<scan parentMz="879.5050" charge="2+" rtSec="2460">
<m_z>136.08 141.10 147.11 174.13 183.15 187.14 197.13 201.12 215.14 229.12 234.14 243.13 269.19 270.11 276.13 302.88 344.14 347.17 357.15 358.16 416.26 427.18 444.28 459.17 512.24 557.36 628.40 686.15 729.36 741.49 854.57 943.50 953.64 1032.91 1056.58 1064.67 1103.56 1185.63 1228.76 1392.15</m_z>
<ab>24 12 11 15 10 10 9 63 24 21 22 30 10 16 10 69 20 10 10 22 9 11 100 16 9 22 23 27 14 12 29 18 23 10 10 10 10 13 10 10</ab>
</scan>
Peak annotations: y1 at 147.11, internal LS at 201.12, a2 at 215.14, y2 at 234.14, b2 at 243.13, internal FQ at 276.13, internal AFQ at 347.17, b3 at 358.16, y4 at 444.28, b5-H2O at 512.24, y5 at 557.36, y6 at 628.40, y7 at 741.49, y8 at 854.57, y9 at 953.64, y10-NH3 at 1064.67, y11 at 1228.76
Putative IDs:
1. LEDTAFQVLLALPLSK (prob. 0.99)
Calculated mass: 1756.9975 Da
Share of listed intensity explained: 54%
Cleavages seen: 11 of 15

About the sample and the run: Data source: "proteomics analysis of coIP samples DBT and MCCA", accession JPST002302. Organism: Mus musculus. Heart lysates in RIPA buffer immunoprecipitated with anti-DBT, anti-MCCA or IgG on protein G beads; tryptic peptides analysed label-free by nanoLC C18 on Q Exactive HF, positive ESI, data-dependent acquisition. Experimental condition: treatment: anti-DBT antibody pull-down. Peptides were generated by digestion with trypsin. Fragmentation was carried out by HCD.